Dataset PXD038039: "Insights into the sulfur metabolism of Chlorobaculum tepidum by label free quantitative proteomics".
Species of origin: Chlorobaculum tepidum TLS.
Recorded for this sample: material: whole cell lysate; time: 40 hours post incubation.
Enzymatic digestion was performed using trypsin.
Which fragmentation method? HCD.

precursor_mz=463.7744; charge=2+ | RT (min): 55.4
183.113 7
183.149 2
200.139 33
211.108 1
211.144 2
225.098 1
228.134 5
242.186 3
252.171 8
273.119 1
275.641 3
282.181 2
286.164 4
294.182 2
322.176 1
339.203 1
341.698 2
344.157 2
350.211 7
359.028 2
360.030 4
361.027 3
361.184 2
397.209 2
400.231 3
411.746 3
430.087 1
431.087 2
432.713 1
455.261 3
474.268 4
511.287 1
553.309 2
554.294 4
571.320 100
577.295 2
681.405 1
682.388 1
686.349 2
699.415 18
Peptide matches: {"NLKPLADR": 0.99}
Mods: none | Formula: C40H71N13O12 | Theoretical neutral mass: 925.5345 Da | Precursor error: -0.3 ppm | Matched intensity: 82% | Backbone bonds with an ion: 4 of 7 | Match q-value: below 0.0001 | Organism: Chlorobaculum tepidum | Precursor neutral mass: 925.534 Da | Residues the ladder does not order: N1-L2, A6-R8
Fragment ions: 571.320 y5, 200.139 a2, 699.415 y6, 350.211 y6 2+, 228.134 b2, 286.164 y5 2+, 474.268 y4, 554.294 y5-NH3, 242.186 internal LK, 455.261 prec-NH3 2+, 211.144 internal PL, 361.184 y3, 341.698 y6-NH3 2+, 344.157 y3-NH3, 397.209 internal PLAD, 183.149 internal PL-CO, 282.181 internal PLA, 553.309 y5-H2O, 273.119 y2-NH3, 211.108 b2-NH3, 682.388 y6-NH3, 339.203 b3-NH3, 681.405 y6-H2O